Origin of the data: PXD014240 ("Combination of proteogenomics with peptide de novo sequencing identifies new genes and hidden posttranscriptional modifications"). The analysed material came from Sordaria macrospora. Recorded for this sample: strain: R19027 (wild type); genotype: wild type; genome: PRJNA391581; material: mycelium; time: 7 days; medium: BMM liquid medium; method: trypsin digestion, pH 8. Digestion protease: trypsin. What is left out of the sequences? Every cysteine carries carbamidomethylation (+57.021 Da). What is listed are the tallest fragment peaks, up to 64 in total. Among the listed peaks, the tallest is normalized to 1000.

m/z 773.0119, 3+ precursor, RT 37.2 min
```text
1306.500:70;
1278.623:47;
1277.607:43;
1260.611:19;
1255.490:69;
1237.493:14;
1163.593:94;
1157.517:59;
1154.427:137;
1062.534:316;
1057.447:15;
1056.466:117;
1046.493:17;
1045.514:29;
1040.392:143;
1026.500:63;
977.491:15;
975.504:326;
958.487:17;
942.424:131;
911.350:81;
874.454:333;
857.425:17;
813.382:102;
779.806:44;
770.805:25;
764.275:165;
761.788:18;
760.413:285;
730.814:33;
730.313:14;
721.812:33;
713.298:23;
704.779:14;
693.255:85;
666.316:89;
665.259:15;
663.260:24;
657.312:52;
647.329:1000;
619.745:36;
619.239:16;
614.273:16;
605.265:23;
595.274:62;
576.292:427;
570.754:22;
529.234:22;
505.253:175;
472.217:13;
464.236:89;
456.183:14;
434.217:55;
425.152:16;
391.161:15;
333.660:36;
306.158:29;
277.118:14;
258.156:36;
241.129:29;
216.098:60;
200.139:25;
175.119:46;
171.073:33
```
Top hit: TRS(ph)HMAFENTSTNIAAAQMR
Chance of being right: 0.25
Precursor neutral mass: 2316.014 Da
Assigned peaks:
y(1): 175.12
y(2): 306.16
y(3): 434.22
y(4): 505.25
y(5): 576.29
y(6): 647.33
y(7): 760.41
y(8): 874.45
y(9): 975.50
y(10): 1062.53
y(11): 1163.59
y(12): 1277.61
b(2): 258.16
b(3): 425.15
b(5): 693.26
b(7): 911.35
b(7)²⁺: 456.18
b(8): 1040.39
b(9): 1154.43
b(10): 1255.49
b(17)²⁺: 942.42
y(8)-NH3: 857.43
y(9)-NH3: 958.49
y(10)-NH3: 1045.51
y(12)-NH3: 1260.61
b(2)-NH3: 241.13
b(4)-H3PO4: 464.24
b(5)-H3PO4: 595.27
b(6)-H3PO4: 666.32
b(6)-H3PO4²⁺: 333.66
b(7)-H3PO4: 813.38
b(9)-H3PO4: 1056.47
b(10)-H3PO4: 1157.52
b(10)-H2O: 1237.49
b(10)-H2O²⁺: 619.24
b(10)-NH3²⁺: 619.75
b(11)-NH3²⁺: 663.26
b(13)-H3PO4²⁺: 730.31
b(13)-NH3²⁺: 770.81
a(5): 665.26
internal-NT: 216.10
internal-FE: 277.12
internal-FEN: 391.16